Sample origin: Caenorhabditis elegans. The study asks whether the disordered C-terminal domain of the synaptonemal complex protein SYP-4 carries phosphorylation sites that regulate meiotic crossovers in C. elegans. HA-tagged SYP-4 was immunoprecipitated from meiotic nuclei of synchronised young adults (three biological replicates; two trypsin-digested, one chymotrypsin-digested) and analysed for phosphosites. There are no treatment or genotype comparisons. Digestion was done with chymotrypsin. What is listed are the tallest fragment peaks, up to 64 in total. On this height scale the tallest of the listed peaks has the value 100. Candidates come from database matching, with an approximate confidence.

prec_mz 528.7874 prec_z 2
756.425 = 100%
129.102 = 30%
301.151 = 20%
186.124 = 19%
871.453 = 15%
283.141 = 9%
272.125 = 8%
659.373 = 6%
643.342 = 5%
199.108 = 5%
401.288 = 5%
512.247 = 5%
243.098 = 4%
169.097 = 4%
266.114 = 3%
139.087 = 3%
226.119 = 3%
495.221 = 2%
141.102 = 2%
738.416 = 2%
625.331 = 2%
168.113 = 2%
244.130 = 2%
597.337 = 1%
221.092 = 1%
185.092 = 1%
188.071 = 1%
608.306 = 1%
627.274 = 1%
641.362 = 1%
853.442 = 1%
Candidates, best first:
#1 GKDPEERLL (prob. 0.99)
PTMs: none | Chemical formula: C45H77N13O16 | Monoisotopic mass: 1055.5611 Da | Share of listed intensity explained: 72% | Bonds covered: 4 of 8 | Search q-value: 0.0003 | Protein match: D-2-hydroxyglutarate dehydrogenase, mitochondrial (dhgd-1, G5EE46) | Location: 459-467 | Protein's organism: Caenorhabditis elegans
Assigned peaks: 401.288 -> y3 | 659.373 -> y5 | 756.425 -> y6 | 871.453 -> y7 | 186.124 -> b2 | 301.151 -> b3 | 641.362 -> y5-H2O | 738.416 -> y6-H2O | 853.442 -> y7-H2O | 168.113 -> b2-H2O | 169.097 -> b2-NH3 | 283.141 -> b3-H2O | 244.130 -> internal KD | 512.247 -> internal PEER | 625.331 -> internal PEERL